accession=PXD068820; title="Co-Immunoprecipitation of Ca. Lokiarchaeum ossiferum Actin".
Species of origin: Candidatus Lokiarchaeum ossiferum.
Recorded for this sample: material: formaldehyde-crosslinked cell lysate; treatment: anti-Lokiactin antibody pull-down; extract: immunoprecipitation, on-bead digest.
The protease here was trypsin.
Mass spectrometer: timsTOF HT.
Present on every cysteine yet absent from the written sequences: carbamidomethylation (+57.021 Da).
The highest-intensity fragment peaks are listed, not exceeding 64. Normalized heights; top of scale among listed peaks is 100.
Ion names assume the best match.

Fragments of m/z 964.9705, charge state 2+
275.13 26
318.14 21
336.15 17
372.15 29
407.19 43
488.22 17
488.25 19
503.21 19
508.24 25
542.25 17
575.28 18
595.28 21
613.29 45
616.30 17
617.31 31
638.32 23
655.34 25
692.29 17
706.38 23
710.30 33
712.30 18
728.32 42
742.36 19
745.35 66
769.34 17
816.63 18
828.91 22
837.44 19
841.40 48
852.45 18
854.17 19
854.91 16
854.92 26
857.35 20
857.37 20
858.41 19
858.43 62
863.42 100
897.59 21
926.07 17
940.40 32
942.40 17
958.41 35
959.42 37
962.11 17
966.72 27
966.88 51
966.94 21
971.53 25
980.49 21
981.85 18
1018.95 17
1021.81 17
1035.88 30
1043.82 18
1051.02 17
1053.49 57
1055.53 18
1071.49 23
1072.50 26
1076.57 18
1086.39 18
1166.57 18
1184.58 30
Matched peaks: 275.13 -> y3 +AAN, 503.21 -> y5 +NN, 616.30 -> y6 +L, 745.35 -> y7 +E, 858.43 -> y8 +L, 971.53 -> y9 +L, 336.15 -> b3 +ATY, 407.19 -> b4 +A, 508.24 -> b5 +T, 595.28 -> b6 +S, 710.30 -> b7 +D, 857.37 -> b8 +F, 958.41 -> b9 +T, 1071.49 -> b10 +L, 1184.58 -> b11 +L, 372.15 -> y4-NH3, 728.32 -> y7-NH3, 841.40 -> y8-NH3, 1055.53 -> y10-NH3, 318.14 -> b3-H2O, 692.29 -> b7-H2O, 940.40 -> b9-H2O, 1053.49 -> b10-H2O, 1166.57 -> b11-H2O, 959.42 -> b9 13C, 1072.50 -> b10 13C
Sequence: ATYATSDFTLLELNNAAN 99%
Formula: C84H129N21O31; Matched intensity: 47%; Organism: Achromobacter lyticus; Precursor neutral mass: 1927.926 Da; Cleavage: one end was not made by the enzyme